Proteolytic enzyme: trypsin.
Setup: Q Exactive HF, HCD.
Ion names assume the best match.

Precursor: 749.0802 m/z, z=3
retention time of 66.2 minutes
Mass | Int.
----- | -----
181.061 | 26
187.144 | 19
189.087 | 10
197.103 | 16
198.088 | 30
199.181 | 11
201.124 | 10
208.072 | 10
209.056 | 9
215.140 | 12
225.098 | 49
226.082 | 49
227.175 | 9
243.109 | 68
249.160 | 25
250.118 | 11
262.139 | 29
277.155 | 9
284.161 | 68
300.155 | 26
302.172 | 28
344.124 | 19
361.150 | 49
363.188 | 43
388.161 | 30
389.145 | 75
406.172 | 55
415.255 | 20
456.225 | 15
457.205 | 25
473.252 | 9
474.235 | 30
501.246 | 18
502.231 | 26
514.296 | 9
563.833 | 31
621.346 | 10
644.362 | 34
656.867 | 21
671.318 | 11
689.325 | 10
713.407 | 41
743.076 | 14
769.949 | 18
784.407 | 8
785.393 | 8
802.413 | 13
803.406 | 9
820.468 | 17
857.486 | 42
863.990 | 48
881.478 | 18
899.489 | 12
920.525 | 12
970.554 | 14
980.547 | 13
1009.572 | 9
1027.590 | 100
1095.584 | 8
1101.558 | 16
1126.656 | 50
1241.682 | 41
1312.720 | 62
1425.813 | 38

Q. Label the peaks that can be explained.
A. y(2) = 262.14, y(3) = 363.19, y(6) = 644.36, y(8) = 857.49, y(10) = 1027.59, y(10)++ = 514.30, y(11) = 1126.66, y(11)++ = 563.83, y(12) = 1241.68, y(12)++ = 621.35, y(13) = 1312.72, y(13)++ = 656.87, y(14) = 1425.81, y(14)++ = 713.41, y(15)++ = 769.95, y(16)++ = 820.47, y(17)++ = 863.99, y(18)++ = 920.53, b(2) = 243.11, b(3) = 406.17, y(10)-H2O = 1009.57, b(2)-H2O = 225.10, b(2)-NH3 = 226.08, b(3)-H2O = 388.16, b(3)-NH3 = 389.15, b(4)-H2O = 501.25, b(4)-NH3 = 502.23, b(6)-H2O = 689.33, b(7)-H2O = 802.41, b(10)-H2O = 1101.56, p-H2O+++ = 743.08, internal TI-CO = 187.14, internal ST = 189.09, internal IL-CO = 199.18, internal IS = 201.12, internal TI = 215.14, internal IL = 227.18, internal YI-CO = 249.16, internal YI = 277.16, internal IST-H2O = 284.16, internal LAD = 300.16, internal IST = 302.17, internal ISTI = 415.26

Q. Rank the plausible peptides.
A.
1. QNYISTILADVGLGRPAITDK, probability 99%

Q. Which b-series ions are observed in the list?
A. b2 and b3.

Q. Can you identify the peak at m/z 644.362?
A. The peak at m/z 644.362 is assigned to y(6), which represents the last 6 residues (PAITDK), charge 1+.